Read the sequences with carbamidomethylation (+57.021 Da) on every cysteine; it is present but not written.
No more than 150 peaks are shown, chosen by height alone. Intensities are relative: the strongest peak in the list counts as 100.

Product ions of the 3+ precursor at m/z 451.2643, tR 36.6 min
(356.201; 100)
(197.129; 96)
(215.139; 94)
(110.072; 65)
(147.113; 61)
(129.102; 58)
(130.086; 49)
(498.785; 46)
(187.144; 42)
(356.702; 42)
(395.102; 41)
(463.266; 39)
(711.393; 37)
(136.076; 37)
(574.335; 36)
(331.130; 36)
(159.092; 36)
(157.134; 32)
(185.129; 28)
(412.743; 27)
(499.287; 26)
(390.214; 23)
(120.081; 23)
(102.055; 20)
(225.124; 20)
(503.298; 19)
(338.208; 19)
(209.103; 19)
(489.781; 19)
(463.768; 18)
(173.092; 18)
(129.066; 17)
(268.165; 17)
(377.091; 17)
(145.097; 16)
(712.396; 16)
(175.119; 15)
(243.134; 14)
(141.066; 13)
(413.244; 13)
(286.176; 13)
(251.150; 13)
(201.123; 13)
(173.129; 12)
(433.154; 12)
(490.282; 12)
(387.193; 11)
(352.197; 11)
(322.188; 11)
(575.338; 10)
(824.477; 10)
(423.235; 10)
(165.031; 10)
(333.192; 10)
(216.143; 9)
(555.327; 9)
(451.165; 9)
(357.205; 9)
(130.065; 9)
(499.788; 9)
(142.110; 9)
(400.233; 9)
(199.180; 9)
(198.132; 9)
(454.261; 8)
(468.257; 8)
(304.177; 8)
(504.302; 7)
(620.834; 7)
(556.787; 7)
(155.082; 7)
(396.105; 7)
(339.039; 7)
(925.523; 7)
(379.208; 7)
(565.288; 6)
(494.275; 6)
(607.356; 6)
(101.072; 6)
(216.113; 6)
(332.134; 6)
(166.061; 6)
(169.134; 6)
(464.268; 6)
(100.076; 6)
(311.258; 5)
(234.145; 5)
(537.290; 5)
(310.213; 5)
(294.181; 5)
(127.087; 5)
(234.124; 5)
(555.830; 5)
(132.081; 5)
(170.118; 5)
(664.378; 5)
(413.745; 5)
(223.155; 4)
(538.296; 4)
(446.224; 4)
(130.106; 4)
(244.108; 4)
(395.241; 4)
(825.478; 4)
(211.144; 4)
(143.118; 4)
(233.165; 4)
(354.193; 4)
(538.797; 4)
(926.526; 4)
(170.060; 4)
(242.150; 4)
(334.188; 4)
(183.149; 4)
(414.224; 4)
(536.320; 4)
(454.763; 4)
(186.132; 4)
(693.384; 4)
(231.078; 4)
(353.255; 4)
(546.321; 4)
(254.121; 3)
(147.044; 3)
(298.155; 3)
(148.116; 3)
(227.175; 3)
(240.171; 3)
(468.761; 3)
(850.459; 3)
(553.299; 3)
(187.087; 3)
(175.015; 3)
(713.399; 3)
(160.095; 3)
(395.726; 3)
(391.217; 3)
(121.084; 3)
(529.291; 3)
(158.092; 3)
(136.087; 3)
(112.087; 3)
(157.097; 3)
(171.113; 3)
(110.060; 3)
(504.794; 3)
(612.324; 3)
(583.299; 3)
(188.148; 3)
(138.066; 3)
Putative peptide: ELLATLHALGWK
Estimated probability: 99%
Formula: C64H102N16O16 | Monoisotopic mass: 1350.7660 Da | Precursor error: +3.8 ppm | Matched intensity: 65% | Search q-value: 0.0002 | Protein's organism: Vibrio anguillarum | Order taken from the database: E1-L2
Explained peaks: 102.06 a1, 110.07 Imm-H, 129.10 y1-H2O, 130.09 y1-NH3, 130.11 y1-H2O 13C, 143.12 int(LG-CO), 145.10 int(AT-CO), 147.11 y1, 148.12 y1 13C, 155.08 int(AT-H2O), 157.13 int(LA-CO), 159.09 Imm-W, 160.10 Imm-W 13C, 171.11 int(LG), 173.09 int(AT), 185.13 int(LA), 186.13 int(LA) 13C, 199.18 int(LL-CO), 209.10 int(HA), 215.14 a2, 216.11 int(GW-CO), 216.14 a2 13C, 223.16 int(LH-CO), 225.12 b2-H2O, 227.18 int(LL), 242.15 int(ALG), 243.13 b2, 244.11 int(GW), 251.15 int(LH), 268.17 int(LAT-H2O), 286.18 int(LAT), 322.19 int(LHA), 333.19 y2, 334.19 int(TLH-H2O), 338.21 b3-H2O, 352.20 int(TLH), 356.20 y6^2, 356.70 y6^2 13C, 357.21 y6^2 13C2, 379.21 int(HALG), 390.21 y3, 391.22 y3 13C, 412.74 y7^2, 413.24 y7^2 13C, 413.75 y7^2 13C2, 423.24 int(ATLH), 454.26 y8-H2O^2, 454.76 y8-H2O^2 13C, 463.27 y8^2, 463.77 y8^2 13C, 464.27 y8^2 13C2, 489.78 y9-H2O^2, 490.28 y9-H2O^2 13C, 498.79 y9^2, 499.29 y9^2 13C, 499.79 y9^2 13C2, 503.30 y4, 504.30 y4 13C, 546.32 y10-H2O^2, 555.33 y10^2, 555.83 y10^2 13C, 574.34 y5, 575.34 y5 13C, 711.39 y6, 712.40 y6 13C, 713.40 y6 13C2, 824.48 y7, 825.48 y7 13C, 925.52 y8, 926.53 y8 13C

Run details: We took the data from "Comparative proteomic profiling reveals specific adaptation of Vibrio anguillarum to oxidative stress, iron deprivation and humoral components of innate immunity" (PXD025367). Material from Vibrio anguillarum was analysed. Proteolysis was carried out with trypsin. For these measurements the instrument was Q Exactive and fragmentation was done by HCD.